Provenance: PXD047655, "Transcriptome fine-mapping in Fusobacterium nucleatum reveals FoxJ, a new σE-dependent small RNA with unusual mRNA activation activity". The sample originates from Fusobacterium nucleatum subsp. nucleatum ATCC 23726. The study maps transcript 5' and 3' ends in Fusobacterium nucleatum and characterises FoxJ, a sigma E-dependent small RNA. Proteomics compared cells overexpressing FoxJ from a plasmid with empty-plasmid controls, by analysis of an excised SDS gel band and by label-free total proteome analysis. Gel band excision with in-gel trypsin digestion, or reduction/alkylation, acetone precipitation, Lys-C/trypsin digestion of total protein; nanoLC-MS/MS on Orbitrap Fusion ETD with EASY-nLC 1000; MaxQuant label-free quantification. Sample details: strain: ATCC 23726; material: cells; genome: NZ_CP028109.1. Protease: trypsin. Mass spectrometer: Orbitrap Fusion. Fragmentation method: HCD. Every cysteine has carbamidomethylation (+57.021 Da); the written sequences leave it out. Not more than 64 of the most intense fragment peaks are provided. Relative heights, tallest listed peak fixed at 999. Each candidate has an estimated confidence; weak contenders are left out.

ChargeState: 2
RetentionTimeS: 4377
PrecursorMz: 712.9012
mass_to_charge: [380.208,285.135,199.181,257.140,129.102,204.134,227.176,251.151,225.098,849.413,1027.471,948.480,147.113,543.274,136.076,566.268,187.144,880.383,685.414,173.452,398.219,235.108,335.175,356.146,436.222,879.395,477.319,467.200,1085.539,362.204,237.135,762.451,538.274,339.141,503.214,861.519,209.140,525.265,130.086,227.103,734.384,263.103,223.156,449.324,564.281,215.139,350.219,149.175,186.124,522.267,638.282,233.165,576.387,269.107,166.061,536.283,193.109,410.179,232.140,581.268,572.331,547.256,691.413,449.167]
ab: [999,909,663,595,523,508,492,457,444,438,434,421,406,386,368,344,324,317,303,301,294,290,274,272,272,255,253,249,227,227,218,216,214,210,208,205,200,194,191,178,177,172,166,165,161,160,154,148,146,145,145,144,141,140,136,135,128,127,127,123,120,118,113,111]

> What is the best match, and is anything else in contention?
* IILHVDAVQTMGK	99%

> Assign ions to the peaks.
[(129.10, "y1-H2O"), (130.09, "y1-NH3"), (147.11, "y1"), (186.12, "y2-H2O"), (199.18, "a2"), (204.13, "y2"), (227.18, "b2"), (335.18, "y3"), (350.22, "internal-LHV"), (436.22, "y4"), (449.32, "a4"), (477.32, "b4"), (543.27, "y10^2"), (547.26, "y5-NH3"), (564.28, "y5"), (576.39, "b5"), (691.41, "b6"), (734.38, "y7"), (762.45, "b7"), (849.41, "y8"), (861.52, "b8"), (948.48, "y9"), (1085.54, "y10")]
Probable second peptide in the scan: HFIPEEFYSQK (2+, m/z 712.85): b2 285.14, y3 362.20, b3 398.22, y4 525.27, y8 1027.47